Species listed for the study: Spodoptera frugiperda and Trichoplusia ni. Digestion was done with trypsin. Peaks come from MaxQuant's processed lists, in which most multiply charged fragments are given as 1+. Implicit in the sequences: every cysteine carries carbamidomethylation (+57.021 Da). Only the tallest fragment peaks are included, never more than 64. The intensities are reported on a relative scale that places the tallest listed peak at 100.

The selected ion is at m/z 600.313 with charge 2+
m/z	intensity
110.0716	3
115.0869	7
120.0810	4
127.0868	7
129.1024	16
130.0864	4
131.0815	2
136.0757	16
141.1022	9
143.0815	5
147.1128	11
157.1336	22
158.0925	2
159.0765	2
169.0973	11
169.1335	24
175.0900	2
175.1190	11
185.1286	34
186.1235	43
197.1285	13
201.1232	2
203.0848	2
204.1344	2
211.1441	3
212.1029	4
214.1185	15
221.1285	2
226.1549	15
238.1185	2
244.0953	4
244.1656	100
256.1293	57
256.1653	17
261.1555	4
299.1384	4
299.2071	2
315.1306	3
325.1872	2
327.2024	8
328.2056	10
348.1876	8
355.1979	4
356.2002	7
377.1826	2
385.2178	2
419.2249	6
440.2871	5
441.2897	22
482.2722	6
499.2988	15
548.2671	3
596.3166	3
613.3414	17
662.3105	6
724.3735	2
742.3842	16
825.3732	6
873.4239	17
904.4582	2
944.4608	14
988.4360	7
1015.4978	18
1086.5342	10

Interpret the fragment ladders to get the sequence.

The precursor m/z of 600.313 at charge 2+ translates to a neutral mass of 1198.611 Da.

Here is the y series, read from the C-terminus and starting from water plus a proton (19.018):
y1 175.1190: +156.1012 = R
y 499.2988: +324.1798 = residues left unassigned
y 613.3414: +114.0426 = N
y 742.3842: +129.0428 = E
y 873.4239: +131.0397 = M
y 944.4608: +71.0369 = A
y 1015.4978: +71.0370 = A
y 1086.5342: +71.0364 = A
Gap between the last y ion and the whole peptide (MH+): 113.08 = L/I

Stepping through the b ions from the N-terminus, beginning from a proton (1.007):
b2 185.1286: +184.1213 = a gap consistent with A + L/I
b3 256.1653: +71.0367 = A
b4 327.2024: +71.0371 = A

Together the steps give LAAAMEN(324.1798 Da)R, with each open stretch written as its mass. Each L may be isoleucine.

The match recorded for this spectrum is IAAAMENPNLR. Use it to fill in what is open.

324.1798: PNL, 324.180 by calculation
Total: 1198.613 Da calculated, 1198.611 Da from the precursor.

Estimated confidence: secure, 99%
Labelled peaks: y1 (175.1190), y4 (499.2988), y5 (613.3414), y6 (742.3842), y7 (873.4239), y8 (944.4608), y9 (1015.4978), y10 (1086.5342), b2 (185.1286), b3 (256.1653), b4 (327.2024), y1-NH3 (158.0925), y3-NH3 (385.2178), y4-NH3 (482.2722), y5-NH3 (596.3166), y6-H2O (724.3735), a2 (157.1336), a4 (299.2071), internal AAA (214.1185), internal PNL (325.1872)